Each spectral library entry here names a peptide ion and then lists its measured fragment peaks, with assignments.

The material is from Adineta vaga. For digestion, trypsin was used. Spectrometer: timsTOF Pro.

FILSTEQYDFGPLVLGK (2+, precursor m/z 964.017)
(233.165 | 7) "a2"
(261.158 | 15) "b2"
(317.218 | 25) "y3"
(416.287 | 7) "y4"
(443.266 | 7) "b4-18"
(450.180 | 8)
(463.256 | 9)
(544.316 | 9) "b5-18"
(626.424 | 12) "y6"
(655.340 | 7)
(683.449 | 17) "y7"
(734.378 | 9)
(763.387 | 10)
(819.426 | 11) "b7"
(830.517 | 19) "y8"
(873.483 | 10)
(945.536 | 27) "y9"
(955.510 | 10) "parent-17^2"
(966.485 | 9)
(1108.605 | 28) "y10"
(1122.560 | 9)
(1193.589 | 7)
(1236.659 | 15) "y11"
(1364.647 | 8)
(1448.734 | 11) "y13-18"
(1466.738 | 8)
(1466.743 | 17) "y13"
(1554.888 | 8)
(1653.814 | 16)
(1666.867 | 27) "y15"
(1891.014 | 9)
(1907.996 | 15)
(1910.947 | 9)
(1925.946 | 22)
(1927.006 | 100)
(2703.300 | 7)
(2888.441 | 13)
(2888.592 | 11)
(2894.494 | 27)
(5000.000 | 23)
How sure: 0.99

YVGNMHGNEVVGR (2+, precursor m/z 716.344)
(235.145 | 1) "a2"
(434.203 | 1) "b4"
(489.246 | 2)
(547.245 | 1)
(559.323 | 1) "y5"
(565.243 | 1) "b5"
(640.295 | 1)
(673.359 | 1) "y6"
(674.309 | 2) "a6"
(702.306 | 3) "b6"
(707.329 | 7)
(730.384 | 13) "y7"
(867.441 | 3)
(867.445 | 10) "y8"
(998.483 | 3) "y9"
(1000.491 | 1)
(1112.528 | 3) "y10"
(1151.530 | 2) "y11-18"
(1169.548 | 23) "y11"
(1268.619 | 6) "y12"
(1280.585 | 1)
(1326.608 | 2)
(1396.640 | 3)
(1399.634 | 2)
(1414.656 | 12)
(1417.650 | 6)
(1431.682 | 100) "parent"
(2124.490 | 2)
(2150.027 | 16)
(5000.000 | 14)
How sure: 0.99

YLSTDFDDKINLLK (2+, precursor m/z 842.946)
(249.160 | 4) "a2"
(286.105 | 4)
(356.193 | 10)
(427.229 | 4)
(447.223 | 3) "b4-18"
(458.188 | 4)
(491.283 | 6)
(547.290 | 4)
(556.278 | 4)
(579.285 | 3)
(580.264 | 3) "b5"
(600.414 | 4) "y5"
(638.351 | 10)
(685.316 | 6)
(719.343 | 7)
(727.339 | 4) "b6"
(767.395 | 17)
(816.363 | 4)
(834.443 | 3) "parent-17^2"
(866.463 | 14)
(958.558 | 6) "y8"
(997.503 | 14)
(1025.472 | 5)
(1105.627 | 5) "y9"
(1110.541 | 4)
(1126.541 | 11)
(1256.590 | 7)
(1312.610 | 5) "b11"
(1321.704 | 10) "y11"
(1327.628 | 10)
(1408.732 | 34) "y12"
(1437.677 | 17)
(1455.671 | 3)
(1455.688 | 7)
(1521.827 | 7) "y13"
(1648.862 | 5)
(1666.875 | 4)
(1682.956 | 7)
(1684.884 | 100) "parent"
(2183.520 | 7)
How sure: 0.99

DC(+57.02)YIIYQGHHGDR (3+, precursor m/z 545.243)
(248.067 | 6) "a2"
(249.161 | 15) "internal YI-28"
(267.112 | 3)
(276.064 | 10) "b2"
(277.155 | 7) "internal YI"
(296.106 | 12)
(347.168 | 5) "y3"
(348.122 | 21)
(350.153 | 4)
(403.690 | 6) "y7^2"
(404.188 | 6)
(439.132 | 12) "b3"
(451.670 | 3)
(467.704 | 7)
(484.228 | 18) "y4"
(501.230 | 3)
(525.212 | 3)
(537.269 | 3)
(571.305 | 3)
(621.287 | 6) "y5"
(624.258 | 4)
(670.836 | 8) "y11-18^2"
(678.306 | 56) "y6"
(705.315 | 3)
(762.422 | 4)
(763.437 | 4)
(788.349 | 12) "y7-18"
(789.330 | 9) "y7-17"
(806.365 | 39) "y7"
(848.431 | 4)
(908.392 | 6)
(951.425 | 7) "y8-18"
(953.404 | 3)
(969.433 | 86) "y8"
(1064.497 | 17) "y9-18"
(1082.518 | 100) "y9"
(1195.598 | 48) "y10"
(1358.659 | 48) "y11"
(1597.689 | 8)
(3011.556 | 4)
How sure: 0.99